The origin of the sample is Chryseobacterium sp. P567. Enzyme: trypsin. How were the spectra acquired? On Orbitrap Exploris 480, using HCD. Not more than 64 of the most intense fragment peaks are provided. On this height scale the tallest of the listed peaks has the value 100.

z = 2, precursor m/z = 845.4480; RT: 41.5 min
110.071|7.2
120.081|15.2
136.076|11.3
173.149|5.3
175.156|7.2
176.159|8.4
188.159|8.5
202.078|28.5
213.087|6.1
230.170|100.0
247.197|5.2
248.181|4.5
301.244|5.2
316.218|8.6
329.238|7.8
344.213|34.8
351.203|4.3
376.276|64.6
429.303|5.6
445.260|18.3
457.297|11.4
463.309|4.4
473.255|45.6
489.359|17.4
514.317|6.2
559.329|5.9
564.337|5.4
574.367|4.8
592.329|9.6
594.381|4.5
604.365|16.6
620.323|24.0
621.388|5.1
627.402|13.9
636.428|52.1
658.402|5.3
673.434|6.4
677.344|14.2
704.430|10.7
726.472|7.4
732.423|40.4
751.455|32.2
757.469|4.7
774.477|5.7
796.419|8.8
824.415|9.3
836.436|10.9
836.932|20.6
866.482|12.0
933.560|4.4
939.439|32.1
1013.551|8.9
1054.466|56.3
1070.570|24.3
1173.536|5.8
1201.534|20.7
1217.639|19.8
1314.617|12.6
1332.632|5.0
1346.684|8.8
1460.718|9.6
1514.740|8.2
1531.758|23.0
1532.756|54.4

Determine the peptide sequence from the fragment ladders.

The precursor m/z of 845.4480 at charge 2+ translates to a neutral mass of 1688.881 Da.

y series, C-terminal end first, starting from the mass of water plus a proton (19.018):
y1 376.276: +357.258 = K(+229.16)
y2 489.359: +113.083 = L/I
y3 636.428: +147.069 = F
y4 751.455: +115.027 = D
y5 866.482: +115.027 = D
y6 1013.551: +147.069 = F
y7 1070.570: +57.019 = G
y8 1217.639: +147.069 = F
y9 1346.684: +129.045 = E
Whole peptide (MH+) minus the last y ion: 343.20 = N with the terminal +229.16

The b ions, taken from the N-terminus, build up from a proton (1.007):
b1 344.213: +343.206 = N with the terminal +229.16
b2 473.255: +129.042 = E
b3 620.323: +147.068 = F
b4 677.344: +57.021 = G
b5 824.415: +147.071 = F
b6 939.439: +115.024 = D
b7 1054.466: +115.027 = D
b8 1201.534: +147.068 = F
b9 1314.617: +113.083 = L/I
Last b ion to MH+ minus water: 357.26 = K(+229.16)

Match: [+229.1629]-NEFGFDDFLK[+229.1629], calculated mass 1688.882 Da. Caveat: nothing in these steps tells L from I.

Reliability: 99%
Annotation: 120.081 F immonium, 230.170 tag ion, 316.218 a1, 344.213 b1, 376.276 y1, 445.260 a2, 473.255 b2, 489.359 y2, 592.329 a3, 620.323 b3, 636.428 y3, 677.344 b4, 751.455 y4, 796.419 a5, 824.415 b5, 836.436 precursor-H2O^2, 836.932 precursor-NH3^2, 866.482 y5, 939.439 b6, 1013.551 y6, 1054.466 b7, 1070.570 y7, 1173.536 a8, 1201.534 b8, 1217.639 y8, 1314.617 b9, 1346.684 y9